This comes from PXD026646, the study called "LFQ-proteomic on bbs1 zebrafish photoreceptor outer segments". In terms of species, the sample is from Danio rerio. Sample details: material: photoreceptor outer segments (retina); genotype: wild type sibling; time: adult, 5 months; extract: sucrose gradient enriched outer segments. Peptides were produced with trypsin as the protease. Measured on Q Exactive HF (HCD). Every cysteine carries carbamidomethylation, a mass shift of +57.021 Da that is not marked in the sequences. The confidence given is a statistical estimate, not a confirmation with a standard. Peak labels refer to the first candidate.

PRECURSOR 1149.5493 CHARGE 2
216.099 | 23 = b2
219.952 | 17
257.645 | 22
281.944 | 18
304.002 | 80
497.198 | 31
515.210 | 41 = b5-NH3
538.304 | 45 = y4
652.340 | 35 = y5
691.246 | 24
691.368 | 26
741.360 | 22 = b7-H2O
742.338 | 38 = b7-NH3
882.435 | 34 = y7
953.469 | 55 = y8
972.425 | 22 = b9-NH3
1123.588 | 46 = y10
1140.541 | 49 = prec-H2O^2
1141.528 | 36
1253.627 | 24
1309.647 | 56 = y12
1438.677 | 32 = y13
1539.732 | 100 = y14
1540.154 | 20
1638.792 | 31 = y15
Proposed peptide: QSTNTQVTEGEGIATENPFFK, 99%
Molecular formula: C99H152N26O37
Calculated mass: 2297.0812 Da
Precursor mass error: +1.3 ppm
Backbone bonds with an ion: 10 of 20
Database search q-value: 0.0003
Taxon: Danio rerio
Precursor neutral mass: 2297.084 Da
Order not fixed by the main ion series: Q1-S2, T3-Q6, G10-E11, G12-I13, T15-E16, P18-K21